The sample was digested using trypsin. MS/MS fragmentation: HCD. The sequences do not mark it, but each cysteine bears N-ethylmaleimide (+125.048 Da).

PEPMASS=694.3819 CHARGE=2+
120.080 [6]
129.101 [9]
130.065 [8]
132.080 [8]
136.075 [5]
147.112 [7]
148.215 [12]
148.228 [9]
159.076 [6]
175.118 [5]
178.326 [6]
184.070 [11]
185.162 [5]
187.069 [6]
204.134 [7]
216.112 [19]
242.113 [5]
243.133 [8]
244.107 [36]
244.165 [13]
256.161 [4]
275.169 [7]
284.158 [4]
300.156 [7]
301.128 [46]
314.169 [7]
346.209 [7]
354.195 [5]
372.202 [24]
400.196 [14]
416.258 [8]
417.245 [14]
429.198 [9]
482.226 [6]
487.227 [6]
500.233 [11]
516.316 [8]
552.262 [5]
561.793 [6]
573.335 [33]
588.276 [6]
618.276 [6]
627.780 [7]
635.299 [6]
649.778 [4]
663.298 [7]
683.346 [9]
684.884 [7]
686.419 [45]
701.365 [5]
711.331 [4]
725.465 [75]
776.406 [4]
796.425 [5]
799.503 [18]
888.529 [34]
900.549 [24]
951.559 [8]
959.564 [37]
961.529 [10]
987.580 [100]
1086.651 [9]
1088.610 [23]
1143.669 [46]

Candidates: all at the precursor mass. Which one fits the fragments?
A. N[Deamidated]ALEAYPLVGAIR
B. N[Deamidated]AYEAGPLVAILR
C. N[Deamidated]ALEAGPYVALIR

Candidate A, N[Deamidated]ALEAYPLVGAIR. Looking at matched b and y ions, we get 11 for A, 2 for B and 9 for C.

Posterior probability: 98%
What each peak is:
| m/z | ion |
|---|---|
| 175.118 | y(1) +R |
| 416.258 | y(4) +GAI |
| 725.465 | y(7) +PLV |
| 888.529 | y(8) +Y |
| 959.564 | y(9) +A |
| 1088.610 | y(10) +E |
| 187.069 | b(2) +N[Deamidated]A |
| 300.156 | b(3) +L |
| 429.198 | b(4) +E |
| 500.233 | b(5) +A |
| 663.298 | b(6) +Y |
| 482.226 | b(5)-18 |
| 159.076 | a(2) |
| 635.299 | a(6) |
| 314.169 | int ALE |
| 136.075 | Y immonium |